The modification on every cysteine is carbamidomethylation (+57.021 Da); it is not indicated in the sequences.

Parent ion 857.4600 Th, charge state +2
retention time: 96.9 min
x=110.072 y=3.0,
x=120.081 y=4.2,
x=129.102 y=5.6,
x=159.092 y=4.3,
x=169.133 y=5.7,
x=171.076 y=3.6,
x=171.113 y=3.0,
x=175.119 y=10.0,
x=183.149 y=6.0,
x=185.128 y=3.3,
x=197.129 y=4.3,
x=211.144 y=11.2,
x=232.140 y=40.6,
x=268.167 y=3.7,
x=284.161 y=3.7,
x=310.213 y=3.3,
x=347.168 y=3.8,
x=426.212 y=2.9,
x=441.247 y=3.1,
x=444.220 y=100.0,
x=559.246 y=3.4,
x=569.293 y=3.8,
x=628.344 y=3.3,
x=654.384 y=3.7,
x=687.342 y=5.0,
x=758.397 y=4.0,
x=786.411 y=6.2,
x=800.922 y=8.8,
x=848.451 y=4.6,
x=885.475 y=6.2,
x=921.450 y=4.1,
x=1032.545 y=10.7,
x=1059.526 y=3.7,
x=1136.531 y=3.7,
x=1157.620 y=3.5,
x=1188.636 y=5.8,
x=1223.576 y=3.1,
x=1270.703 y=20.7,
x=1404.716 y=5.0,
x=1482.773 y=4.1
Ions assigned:
mz,ion
120.081,F immonium
169.133,internal-PV-CO
175.119,y(1)
183.149,a(2)
197.129,internal-PV
211.144,b(2)
232.140,y(2)
284.161,internal-PVS
310.213,b(3)
347.168,y(3)
426.212,y(4)-H2O
444.220,y(4)
559.246,y(5)
569.293,internal-PVSEGV
687.342,y(6)
786.411,y(7)
800.922,y(15) 2+
848.451,parent-H2O 2+
885.475,y(8)
1032.545,y(9)
1188.636,y(11)
1270.703,b(12)
1404.716,y(13)
1482.773,b(14)
Potential peptides:
  LPVSEGVFVVKDPN(deam)GR, 99%
Molecular formula: C77H124N20O24
Theoretical neutral mass: 1712.9097 Da
Explained intensity: 83%
Source protein: Lysosomal alpha-mannosidase (MAN2B1, O00754)
Protein positions: 528-543
Organism: Homo sapiens
Measured neutral mass: 1712.905 Da
Stretches of unproven order: S4-E5, G6-V7

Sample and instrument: The sample derives from Homo sapiens. The proteins underwent trypsin digestion. Ion dissociation was performed by HCD.